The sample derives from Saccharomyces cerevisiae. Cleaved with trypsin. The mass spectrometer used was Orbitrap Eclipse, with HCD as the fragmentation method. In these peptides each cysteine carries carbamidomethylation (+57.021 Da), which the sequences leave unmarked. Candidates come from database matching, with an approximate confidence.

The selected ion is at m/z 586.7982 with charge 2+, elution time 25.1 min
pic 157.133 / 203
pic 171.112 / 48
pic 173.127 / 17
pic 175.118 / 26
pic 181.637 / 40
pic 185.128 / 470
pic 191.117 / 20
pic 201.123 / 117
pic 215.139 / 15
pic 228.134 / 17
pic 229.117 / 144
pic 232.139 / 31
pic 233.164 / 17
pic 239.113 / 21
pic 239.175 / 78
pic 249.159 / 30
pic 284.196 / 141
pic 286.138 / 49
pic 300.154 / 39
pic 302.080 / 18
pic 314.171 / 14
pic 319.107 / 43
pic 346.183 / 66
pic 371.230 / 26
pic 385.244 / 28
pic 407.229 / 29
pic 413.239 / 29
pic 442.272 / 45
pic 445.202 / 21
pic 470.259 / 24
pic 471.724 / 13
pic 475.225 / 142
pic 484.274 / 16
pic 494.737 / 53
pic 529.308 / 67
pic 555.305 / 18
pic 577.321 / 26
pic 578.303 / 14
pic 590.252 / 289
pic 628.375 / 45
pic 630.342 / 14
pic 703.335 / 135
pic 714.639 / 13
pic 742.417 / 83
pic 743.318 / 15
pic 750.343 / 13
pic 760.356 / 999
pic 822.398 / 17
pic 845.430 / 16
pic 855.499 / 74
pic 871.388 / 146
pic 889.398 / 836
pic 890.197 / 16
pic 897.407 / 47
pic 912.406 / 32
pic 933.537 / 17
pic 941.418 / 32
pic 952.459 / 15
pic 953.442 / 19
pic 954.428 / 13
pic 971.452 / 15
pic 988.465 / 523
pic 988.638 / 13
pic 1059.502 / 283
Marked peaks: 175.118 is y1 +R | 232.139 is y2 +G | 346.183 is y3 +N | 475.225 is y4 +E | 590.252 is y5 +D | 703.335 is y6 +L | 760.356 is y7 +G | 889.398 is y8 +E | 445.202 is y8++ | 988.465 is y9 +V | 494.737 is y9++ | 1059.502 is y10 +A | 185.128 is b2 +IA | 284.196 is b3 +V | 413.239 is b4 +E | 470.259 is b5 +G | 871.388 is y8-H2O | 157.133 is a2 | 385.244 is a4 | 171.112 is AV internal | 201.123 is VE-CO internal | 229.117 is VE internal | 286.138 is VEG internal | 300.154 is AVE internal
Sequence: IAVEGLDENGR
Reliability: confident, 99%
Molecular formula: C48H81N15O19; Error: -1.3 ppm; Explained intensity: 82%; Backbone bonds with an ion: 10 of 10; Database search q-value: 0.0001; Species: Saccharomyces cerevisiae; Order not fixed by the main ion series: none